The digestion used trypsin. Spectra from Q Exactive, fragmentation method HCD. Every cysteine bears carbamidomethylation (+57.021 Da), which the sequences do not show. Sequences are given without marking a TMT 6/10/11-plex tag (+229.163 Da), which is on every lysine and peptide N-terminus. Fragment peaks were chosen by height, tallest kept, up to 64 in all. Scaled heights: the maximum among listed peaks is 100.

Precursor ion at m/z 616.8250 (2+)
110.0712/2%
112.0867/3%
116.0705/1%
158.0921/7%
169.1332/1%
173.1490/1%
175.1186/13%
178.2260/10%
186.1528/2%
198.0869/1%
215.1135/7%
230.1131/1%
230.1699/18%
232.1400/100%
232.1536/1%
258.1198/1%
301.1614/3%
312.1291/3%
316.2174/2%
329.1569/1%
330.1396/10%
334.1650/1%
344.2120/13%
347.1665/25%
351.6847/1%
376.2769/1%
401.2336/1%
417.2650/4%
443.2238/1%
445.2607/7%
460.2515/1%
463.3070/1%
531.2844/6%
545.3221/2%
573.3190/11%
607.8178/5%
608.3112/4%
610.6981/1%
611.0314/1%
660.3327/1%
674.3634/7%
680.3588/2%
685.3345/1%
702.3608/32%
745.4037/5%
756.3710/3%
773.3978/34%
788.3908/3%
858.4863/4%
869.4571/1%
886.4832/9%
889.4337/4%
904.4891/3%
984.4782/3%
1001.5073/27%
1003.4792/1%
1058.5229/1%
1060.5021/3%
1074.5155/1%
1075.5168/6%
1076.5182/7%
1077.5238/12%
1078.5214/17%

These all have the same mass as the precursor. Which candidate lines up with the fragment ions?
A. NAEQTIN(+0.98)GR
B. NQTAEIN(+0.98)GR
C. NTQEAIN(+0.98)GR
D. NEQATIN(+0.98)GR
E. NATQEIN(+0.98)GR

Choice C (NTQEAIN(+0.98)GR). A count of matched b and y ions gives 10 for A, 12 for B, 16 for C, 10 for D and 10 for E.

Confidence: 0.99
Assignments: {"232.1400": "y2", "773.3978": "b5", "702.3608": "b4", "1001.5073": "b7", "347.1665": "y3", "230.1699": "whole tag", "344.2120": "b1", "175.1186": "y1", "573.3190": "b3", "330.1396": "y3-NH3", "886.4832": "b6", "674.3634": "a4", "215.1135": "y2-NH3", "158.0921": "y1-NH3", "445.2607": "b2", "531.2844": "y5", "745.4037": "a5", "607.8178": "precursor-H2O^2", "889.4337": "y8", "858.4863": "a6", "608.3112": "precursor-NH3^2", "417.2650": "a2", "756.3710": "b5-NH3", "984.4782": "b7-NH3", "112.0867": "imm. R-NH3", "788.3908": "y7", "316.2174": "a1", "545.3221": "a3", "443.2238": "y4-NH3", "329.1569": "y3-H2O", "460.2515": "y4", "685.3345": "b4-NH3", "660.3327": "y6", "1058.5229": "b8", "869.4571": "b6-NH3", "230.1131": "int TQ"}